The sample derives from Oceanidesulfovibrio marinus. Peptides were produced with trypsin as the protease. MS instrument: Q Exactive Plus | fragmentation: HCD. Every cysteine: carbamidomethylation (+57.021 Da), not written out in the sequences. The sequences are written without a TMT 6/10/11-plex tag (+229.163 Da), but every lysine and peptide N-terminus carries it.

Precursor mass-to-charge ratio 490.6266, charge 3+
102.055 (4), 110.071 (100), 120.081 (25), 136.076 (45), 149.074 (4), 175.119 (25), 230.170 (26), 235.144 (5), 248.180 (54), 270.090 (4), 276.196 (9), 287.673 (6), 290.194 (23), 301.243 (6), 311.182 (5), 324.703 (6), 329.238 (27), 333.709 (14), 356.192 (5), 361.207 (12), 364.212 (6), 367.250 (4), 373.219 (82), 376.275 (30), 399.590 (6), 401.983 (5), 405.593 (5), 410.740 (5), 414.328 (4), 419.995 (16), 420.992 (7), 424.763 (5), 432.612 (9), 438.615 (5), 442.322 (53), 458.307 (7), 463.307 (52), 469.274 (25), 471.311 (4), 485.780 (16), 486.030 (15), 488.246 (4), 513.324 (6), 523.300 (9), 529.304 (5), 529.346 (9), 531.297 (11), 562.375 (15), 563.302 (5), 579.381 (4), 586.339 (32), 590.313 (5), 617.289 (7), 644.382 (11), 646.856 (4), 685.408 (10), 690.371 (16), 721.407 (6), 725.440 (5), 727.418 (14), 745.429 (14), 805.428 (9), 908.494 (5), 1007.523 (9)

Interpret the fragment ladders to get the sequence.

Given a precursor m/z of 490.6266 and a charge of 3+, the neutral mass equals 1468.858 Da.

y ions: C-terminus first, starting mass water plus a proton (19.018):
y1 376.275: +357.257 = K(+229.16)
y2 463.307: +87.032 = S
y3 562.375: +99.068 = V
y4 725.440: +163.065 = Y
Final y -> MH+: 744.43 = residues not identified by this step

From the N-terminus, the b series, with one proton (1.007) as its origin:
b? 531.297: +530.290 = residues not identified by this step
b? 644.382: +113.085 = L/I
b? 745.429: +101.047 = T
b? 908.494: +163.065 = Y
Remaining mass between the last b ion and MH+ - H2O: 543.36 = residues not identified by this step

Together the steps give <530.290>LTYVSK, with each open stretch written as its mass. I and L are not distinguished.

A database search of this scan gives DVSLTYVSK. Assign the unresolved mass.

The gap of 530.290 is (+229.16)-DVS, calculated 530.290.
The whole peptide comes to 1468.854 Da, against 1468.858 measured.

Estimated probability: 0.95
Ions assigned: 136.08 is Y immonium; 230.17 is tag ion; 376.28 is y1; 463.31 is y2; 531.30 is b3; 562.38 is y3; 644.38 is b4; 725.44 is y4; 727.42 is b5-H2O; 745.43 is b5; 908.49 is b6